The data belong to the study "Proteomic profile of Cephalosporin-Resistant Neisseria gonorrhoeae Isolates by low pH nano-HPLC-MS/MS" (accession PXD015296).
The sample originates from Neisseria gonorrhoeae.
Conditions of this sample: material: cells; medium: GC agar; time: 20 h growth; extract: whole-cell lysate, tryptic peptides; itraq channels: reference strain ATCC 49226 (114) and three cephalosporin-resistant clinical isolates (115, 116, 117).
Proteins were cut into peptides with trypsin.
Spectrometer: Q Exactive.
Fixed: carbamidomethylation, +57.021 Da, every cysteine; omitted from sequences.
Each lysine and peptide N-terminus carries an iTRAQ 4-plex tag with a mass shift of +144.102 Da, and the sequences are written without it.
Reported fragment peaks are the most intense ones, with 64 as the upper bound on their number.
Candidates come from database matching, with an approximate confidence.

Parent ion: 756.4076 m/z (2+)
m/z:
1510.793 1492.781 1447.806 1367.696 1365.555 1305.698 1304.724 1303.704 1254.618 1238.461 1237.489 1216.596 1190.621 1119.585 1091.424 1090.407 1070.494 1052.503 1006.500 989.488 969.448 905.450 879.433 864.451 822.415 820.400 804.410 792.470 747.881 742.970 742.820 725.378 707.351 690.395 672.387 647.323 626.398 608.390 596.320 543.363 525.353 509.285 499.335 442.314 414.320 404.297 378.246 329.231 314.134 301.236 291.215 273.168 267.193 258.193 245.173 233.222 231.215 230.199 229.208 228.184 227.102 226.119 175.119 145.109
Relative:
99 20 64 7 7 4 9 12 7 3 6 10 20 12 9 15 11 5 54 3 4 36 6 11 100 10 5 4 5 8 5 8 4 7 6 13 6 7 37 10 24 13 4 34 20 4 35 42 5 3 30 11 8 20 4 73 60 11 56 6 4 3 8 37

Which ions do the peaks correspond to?
291.215 is y1+ +K; 378.246 is y2+ +S; 509.285 is y3+ +M; 596.320 is y4+ +S; 822.415 is y6+ +PE; 969.448 is y7+ +M[+15.9949]; 1070.494 is y8+ +T; 1254.618 is y10+ +AI; 258.193 is b1+ +L; 329.231 is b2+ +A; 442.314 is b3+ +I; 543.363 is b4+ +T; 690.395 is b5+ +M[+15.9949]; 707.351 is y5-H2O+; 804.410 is y6-H2O+; 905.450 is y7-CH4SO+; 1006.500 is y8-CH4SO+; 1119.585 is y9-CH4SO+; 1190.621 is y10-CH4SO+; 525.353 is b4-H2O+; 626.398 is b5-CH4SO+; 672.387 is b5-H2O+; 230.199 is a1+; 301.236 is a2+; 414.320 is a3+; 314.134 is int(PES); 145.109 is whole tag

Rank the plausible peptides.
LAITM[+15.9949]PESMSK
Confidence: 0.99

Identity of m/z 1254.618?
It is y10+ at m/z 1254.618: the last 10 residues (AITMPESMSK), charge 1+.

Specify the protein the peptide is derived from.
Cysteine synthase (cysK, A0AAX2BZU2), residues 90 to 100.